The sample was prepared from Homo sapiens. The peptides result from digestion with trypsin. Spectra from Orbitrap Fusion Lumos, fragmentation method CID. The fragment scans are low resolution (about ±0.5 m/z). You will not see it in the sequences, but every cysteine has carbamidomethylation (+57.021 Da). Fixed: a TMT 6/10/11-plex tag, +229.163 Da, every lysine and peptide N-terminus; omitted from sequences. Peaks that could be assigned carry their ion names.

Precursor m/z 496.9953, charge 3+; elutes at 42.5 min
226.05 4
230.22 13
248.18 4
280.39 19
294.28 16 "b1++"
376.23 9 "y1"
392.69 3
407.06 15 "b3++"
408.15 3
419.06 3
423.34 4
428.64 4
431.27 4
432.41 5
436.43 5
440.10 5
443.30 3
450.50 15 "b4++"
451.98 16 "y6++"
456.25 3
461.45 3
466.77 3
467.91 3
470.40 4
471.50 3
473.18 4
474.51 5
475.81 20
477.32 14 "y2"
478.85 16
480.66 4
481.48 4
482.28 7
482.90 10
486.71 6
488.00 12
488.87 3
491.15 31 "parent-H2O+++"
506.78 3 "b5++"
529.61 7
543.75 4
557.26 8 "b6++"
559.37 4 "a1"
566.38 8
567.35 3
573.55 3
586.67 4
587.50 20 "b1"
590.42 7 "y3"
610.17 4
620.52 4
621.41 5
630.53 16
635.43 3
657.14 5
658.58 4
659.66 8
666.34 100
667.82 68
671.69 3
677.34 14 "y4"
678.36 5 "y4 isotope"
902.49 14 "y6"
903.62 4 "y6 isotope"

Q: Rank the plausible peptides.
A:
#1 KPQSLTK, good

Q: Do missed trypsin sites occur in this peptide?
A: Zero missed sites.

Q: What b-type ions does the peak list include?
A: b1, b3, b4, b5 and b6.

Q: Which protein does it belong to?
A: Cholinesterase (BCHE, P06276), residues 73 to 79.